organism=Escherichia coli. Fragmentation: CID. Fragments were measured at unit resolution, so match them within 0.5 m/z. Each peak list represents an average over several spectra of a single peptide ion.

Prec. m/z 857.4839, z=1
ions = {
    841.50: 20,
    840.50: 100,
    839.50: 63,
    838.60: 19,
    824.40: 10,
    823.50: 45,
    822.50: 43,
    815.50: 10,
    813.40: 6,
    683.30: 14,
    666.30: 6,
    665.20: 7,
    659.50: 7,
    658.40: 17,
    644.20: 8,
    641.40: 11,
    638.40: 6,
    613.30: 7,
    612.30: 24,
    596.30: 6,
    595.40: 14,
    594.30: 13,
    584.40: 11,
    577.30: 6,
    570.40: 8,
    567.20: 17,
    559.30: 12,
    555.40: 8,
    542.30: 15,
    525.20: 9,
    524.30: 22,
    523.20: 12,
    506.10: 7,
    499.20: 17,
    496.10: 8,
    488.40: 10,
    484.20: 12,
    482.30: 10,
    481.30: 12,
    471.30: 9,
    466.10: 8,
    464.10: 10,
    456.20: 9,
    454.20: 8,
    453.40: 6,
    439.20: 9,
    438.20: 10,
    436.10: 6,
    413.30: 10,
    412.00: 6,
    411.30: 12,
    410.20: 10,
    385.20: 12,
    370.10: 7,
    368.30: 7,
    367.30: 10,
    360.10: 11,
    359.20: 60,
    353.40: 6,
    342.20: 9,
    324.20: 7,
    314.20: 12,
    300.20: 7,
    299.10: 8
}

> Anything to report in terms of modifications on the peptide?
No, there is none to report.

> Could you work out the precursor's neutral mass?
First m/z − 1.00728, then × 1: 856.477 Da.

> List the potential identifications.
- AQVAELAR (confidence 99%)

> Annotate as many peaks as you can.
359.20 -> y3; 559.30 -> y5; 658.40 -> y6; 299.10 -> b3; 499.20 -> b5; 612.30 -> b6; 683.30 -> b7; 481.30 -> b5-18; 594.30 -> b6-18; 342.20 -> a4 or y3-17; 839.50 -> precursor-18; 840.50 -> precursor-17; 360.10 -> y3 iso1; 613.30 -> b6 iso1; 659.50 -> y6 iso1